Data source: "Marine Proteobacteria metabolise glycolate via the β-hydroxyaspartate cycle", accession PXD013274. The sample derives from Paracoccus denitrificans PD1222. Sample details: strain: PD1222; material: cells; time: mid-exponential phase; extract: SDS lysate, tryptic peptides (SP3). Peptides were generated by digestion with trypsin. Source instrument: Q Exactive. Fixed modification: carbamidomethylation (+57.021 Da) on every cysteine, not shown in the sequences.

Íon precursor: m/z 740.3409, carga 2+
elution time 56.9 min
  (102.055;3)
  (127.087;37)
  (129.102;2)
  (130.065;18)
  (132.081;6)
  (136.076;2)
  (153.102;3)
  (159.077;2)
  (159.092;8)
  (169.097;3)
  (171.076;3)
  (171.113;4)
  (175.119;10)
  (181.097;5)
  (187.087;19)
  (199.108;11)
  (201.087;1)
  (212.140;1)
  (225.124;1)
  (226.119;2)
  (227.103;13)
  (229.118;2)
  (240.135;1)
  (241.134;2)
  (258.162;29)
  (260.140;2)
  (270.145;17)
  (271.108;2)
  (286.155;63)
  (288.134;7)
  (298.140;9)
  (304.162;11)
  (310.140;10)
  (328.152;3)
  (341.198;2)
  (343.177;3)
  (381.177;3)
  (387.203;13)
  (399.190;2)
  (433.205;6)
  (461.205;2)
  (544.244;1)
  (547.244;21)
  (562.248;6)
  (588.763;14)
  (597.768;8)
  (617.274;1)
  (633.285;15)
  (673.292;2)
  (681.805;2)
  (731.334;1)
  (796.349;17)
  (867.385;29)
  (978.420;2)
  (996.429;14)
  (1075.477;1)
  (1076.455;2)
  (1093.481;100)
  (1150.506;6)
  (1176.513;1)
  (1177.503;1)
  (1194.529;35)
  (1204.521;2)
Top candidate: VWTPEAYAEEER
ID confidence: 0.99
Modified residues: none
Precursor mass error: -0.4 ppm
Share of listed intensity explained: 77%
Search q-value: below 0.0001
Protein match: Transcriptional regulator MraZ (mraZ, A1AZK0)
Residues: 130-141
Protein's organism: Paracoccus denitrificans
Measured neutral mass: 1478.667 Da
Order not fixed by the main ion series: V1-W2
Annotated peaks:
  (102.055;3) "immonium E"
  (127.087;37) "?"
  (129.102;2) "?"
  (130.065;18) "?"
  (132.081;6) "?"
  (136.076;2) "immonium Y"
  (153.102;3) "?"
  (159.077;2) "?"
  (159.092;8) "immonium W"
  (169.097;3) "?"
  (171.076;3) "?"
  (171.113;4) "TP-28 internal"
  (175.119;10) "y(1)"
  (181.097;5) "TP-18 internal"
  (187.087;19) "?"
  (199.108;11) "TP internal"
  (201.087;1) "EA internal"
  (212.140;1) "?"
  (225.124;1) "?"
  (226.119;2) "?"
  (227.103;13) "PE internal"
  (229.118;2) "?"
  (240.135;1) "?"
  (241.134;2) "?"
  (258.162;29) "a(2)"
  (260.140;2) "WT-28 internal"
  (270.145;17) "?"
  (271.108;2) "?"
  (286.155;63) "b(2)"
  (288.134;7) "WT internal"
  (298.140;9) "PEA internal"
  (304.162;11) "y(2)"
  (310.140;10) "TPE-18 internal"
  (328.152;3) "TPE internal"
  (341.198;2) "?"
  (343.177;3) "?"
  (381.177;3) "?"
  (387.203;13) "b(3)"
  (399.190;2) "TPEA internal"
  (433.205;6) "y(3)"
  (461.205;2) "PEAY internal"
  (544.244;1) "?"
  (547.244;21) "y(9)(2+)"
  (562.248;6) "y(4)"
  (588.763;14) "y(10)-18(2+)"
  (597.768;8) "y(10)(2+)"
  (617.274;1) "?"
  (633.285;15) "y(5)"
  (673.292;2) "?"
  (681.805;2) "y(11)-18(2+)"
  (731.334;1) "p-18(2+)"
  (796.349;17) "y(6)"
  (867.385;29) "y(7)"
  (978.420;2) "y(8)-18"
  (996.429;14) "y(8)"
  (1075.477;1) "y(9)-18"
  (1076.455;2) "y(9)-17"
  (1093.481;100) "y(9)"
  (1150.506;6) "?"
  (1176.513;1) "b(10)"
  (1177.503;1) "y(10)-17"
  (1194.529;35) "y(10)"
  (1204.521;2) "?"